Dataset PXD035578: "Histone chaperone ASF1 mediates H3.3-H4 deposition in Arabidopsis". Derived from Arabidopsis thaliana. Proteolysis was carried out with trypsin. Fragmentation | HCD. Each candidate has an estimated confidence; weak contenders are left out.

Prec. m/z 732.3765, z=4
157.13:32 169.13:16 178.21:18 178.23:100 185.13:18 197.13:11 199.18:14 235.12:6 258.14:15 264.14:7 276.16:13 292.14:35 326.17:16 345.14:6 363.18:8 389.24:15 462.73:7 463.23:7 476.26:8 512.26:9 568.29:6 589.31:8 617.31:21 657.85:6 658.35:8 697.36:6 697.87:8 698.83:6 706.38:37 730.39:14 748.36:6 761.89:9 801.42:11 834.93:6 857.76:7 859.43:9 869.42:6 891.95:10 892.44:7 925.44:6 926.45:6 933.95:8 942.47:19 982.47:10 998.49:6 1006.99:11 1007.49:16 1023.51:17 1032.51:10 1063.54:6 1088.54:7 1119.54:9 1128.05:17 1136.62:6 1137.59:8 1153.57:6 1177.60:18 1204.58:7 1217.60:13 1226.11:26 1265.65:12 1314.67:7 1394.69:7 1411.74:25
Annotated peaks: y2 +EK = 276.16 | y3 +I = 389.24 | y10^2 = 589.31 | y11 +H = 1314.67 | y11^2 = 657.85 | y12 +P = 1411.74 | y12^2 = 706.38 | y14^2 +EQ = 834.93 | y15^2 +N = 891.95 | y16^2 +T = 942.47 | y17^2 +E = 1006.99 | y18^2 +I = 1063.54 | y19^2 +E = 1128.05 | y20^2 +V = 1177.60 | y21^2 +P = 1226.11 | b2 +IA = 185.13 | b5 +PGH = 476.26 | b8 +PVE = 801.42 | y2-H2O = 258.14 | y12-NH3 = 1394.69 | y12-H2O^2 = 697.36 | y12-NH3^2 = 697.87 | y13-NH3^2 = 761.89 | y16-NH3^2 = 933.95 | y17-NH3^2 = 998.49 | y19-NH3^2 = 1119.54 | y21-NH3^2 = 1217.60 | a2 = 157.13 | PV-CO internal = 169.13 | PV internal = 197.13 | HP internal = 235.12 | PGH internal = 292.14 | PVE internal = 326.17 | ETN internal = 345.14 | QPH internal = 363.18 | HPVE internal = 463.23 | PGHPVE internal = 617.31 | y11^2 13C = 658.35 | y17^2 13C = 1007.49
Best candidate: IAPGHPVEIETNEQPHSNRFNAVIEK (confident, 99%)
Chemical formula: C128H200N38O41; Calculated monoisotopic mass: 2925.4733 Da; Mass error: +1.2 ppm; Intensity explained: 63%; Bonds covered: 14 of 25; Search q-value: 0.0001; Measured neutral mass: 2925.477 Da; Order not shown by the fragments: I1-A2, P3-H5, E13-Q14, S17-V23, E25-K26